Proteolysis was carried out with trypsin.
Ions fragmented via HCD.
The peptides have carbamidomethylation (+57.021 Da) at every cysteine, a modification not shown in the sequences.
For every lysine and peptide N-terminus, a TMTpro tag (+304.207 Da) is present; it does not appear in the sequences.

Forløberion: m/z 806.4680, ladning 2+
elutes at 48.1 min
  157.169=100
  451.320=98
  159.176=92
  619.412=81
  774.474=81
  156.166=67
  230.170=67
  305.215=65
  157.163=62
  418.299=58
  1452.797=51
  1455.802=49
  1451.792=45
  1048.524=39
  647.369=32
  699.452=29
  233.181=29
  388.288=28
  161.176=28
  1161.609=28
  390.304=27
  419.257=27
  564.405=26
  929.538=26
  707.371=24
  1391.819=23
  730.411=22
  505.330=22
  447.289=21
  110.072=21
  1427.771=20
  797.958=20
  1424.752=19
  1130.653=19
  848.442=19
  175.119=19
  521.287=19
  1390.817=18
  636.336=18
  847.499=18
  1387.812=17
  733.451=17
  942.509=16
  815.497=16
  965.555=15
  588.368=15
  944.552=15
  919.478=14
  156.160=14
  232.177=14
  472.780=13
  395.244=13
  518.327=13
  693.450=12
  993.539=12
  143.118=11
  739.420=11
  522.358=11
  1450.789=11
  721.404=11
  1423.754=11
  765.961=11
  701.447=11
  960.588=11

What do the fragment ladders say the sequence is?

The precursor ion (m/z 806.4680, charge 2+) has a neutral mass of 1610.921 Da.

y ladder as read from the C-terminus, with water plus a proton (19.018) as the base:
y1 451.320: +432.302 = K(+304.21)
y2 522.358: +71.038 = A
y3 619.412: +97.054 = P
y4 733.451: +114.039 = N
y5 847.499: +114.048 = N
y6 960.588: +113.089 = L/I
How far from the last y ion to MH+? 651.34 = a stretch that the mass alone does not identify

b-ion ladder, read starting at the N-terminus, from a single proton (1.007):
b1 418.299: +417.292 = L/I with the terminal +304.21
b2 505.330: +87.031 = S
b 993.539: +488.209 = a stretch that the mass alone does not identify
MH+ - H2O - last b ion: 600.38 = a stretch that the mass alone does not identify

Joining the ladders at b 505.330 and y 960.588: 147.02 = M(+15.99)

With a calculated mass of 1610.931 Da, ISM[+15.9949]INNPAK is the matched peptide. These steps cannot tell L from I.

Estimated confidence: 0.90
Identified fragments:
tag ion	305.215
a1	390.304
b1	418.299
y1	451.320
b2	505.330
y2	522.358
b3-CH4SO	588.368
y3	619.412
y4	733.451
prec-CH4SO++	774.474
prec-NH3++	797.958
b5-CH4SO	815.497
y5	847.499
b6-CH4SO	929.538
y6	960.588
b6	993.539
y8-CH4SO	1130.653